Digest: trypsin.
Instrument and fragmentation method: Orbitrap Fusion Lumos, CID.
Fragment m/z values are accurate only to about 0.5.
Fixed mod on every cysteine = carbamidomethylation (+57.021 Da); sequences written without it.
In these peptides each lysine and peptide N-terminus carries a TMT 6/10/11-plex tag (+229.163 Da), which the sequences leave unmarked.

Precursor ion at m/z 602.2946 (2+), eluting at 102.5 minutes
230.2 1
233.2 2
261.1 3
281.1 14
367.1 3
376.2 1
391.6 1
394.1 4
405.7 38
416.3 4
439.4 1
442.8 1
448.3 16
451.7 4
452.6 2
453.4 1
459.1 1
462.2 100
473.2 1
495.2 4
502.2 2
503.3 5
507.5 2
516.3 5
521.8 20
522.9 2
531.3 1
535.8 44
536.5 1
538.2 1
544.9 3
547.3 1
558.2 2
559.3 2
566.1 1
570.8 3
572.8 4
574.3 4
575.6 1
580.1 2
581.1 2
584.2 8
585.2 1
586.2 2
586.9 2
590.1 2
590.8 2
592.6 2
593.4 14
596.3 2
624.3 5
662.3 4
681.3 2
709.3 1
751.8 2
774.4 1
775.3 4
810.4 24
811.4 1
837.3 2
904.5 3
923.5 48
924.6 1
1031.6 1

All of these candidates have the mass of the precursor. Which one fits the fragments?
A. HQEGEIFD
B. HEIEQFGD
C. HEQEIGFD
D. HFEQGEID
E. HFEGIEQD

A fits best. Looking at matched b and y ions, we get 15 for A, 4 for B, 9 for C, 4 for D and 4 for E.

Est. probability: 0.99
Assigned peaks:
  462.2 b6++
  923.5 b6
  535.8 b7++
  405.7 b5++
  810.4 b5
  593.4 precursor-H2O++
  281.1 y2
  624.3 b3
  495.2 b2
  394.1 y3
  367.1 b1
  596.3 a3
  924.6 b6 13C
  811.4 b5 13C